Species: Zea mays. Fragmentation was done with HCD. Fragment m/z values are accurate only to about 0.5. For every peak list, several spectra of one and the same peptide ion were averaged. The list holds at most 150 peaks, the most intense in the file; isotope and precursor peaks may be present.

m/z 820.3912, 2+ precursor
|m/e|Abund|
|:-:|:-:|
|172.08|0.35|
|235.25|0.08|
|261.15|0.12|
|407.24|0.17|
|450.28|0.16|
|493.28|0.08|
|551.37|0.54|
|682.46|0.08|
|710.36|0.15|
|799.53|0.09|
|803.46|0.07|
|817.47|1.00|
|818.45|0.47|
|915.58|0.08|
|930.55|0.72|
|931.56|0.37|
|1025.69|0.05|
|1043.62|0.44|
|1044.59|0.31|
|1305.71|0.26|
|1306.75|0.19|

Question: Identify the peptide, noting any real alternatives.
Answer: GNYDFLIHESGPYK, 0.99

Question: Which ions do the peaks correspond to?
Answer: 172.08: b2; 407.24: y3; 450.28: b4; 551.37: y5; 682.46: a6; 710.36: b6; 799.53: y7-H2O; 817.47: y7; 818.45: y7 iso1; 930.55: y8; 931.56: y8 iso1; 1025.69: y9-H2O; 1043.62: y9; 1044.59: y9 iso1; 1305.71: y11; 1306.75: y11 iso1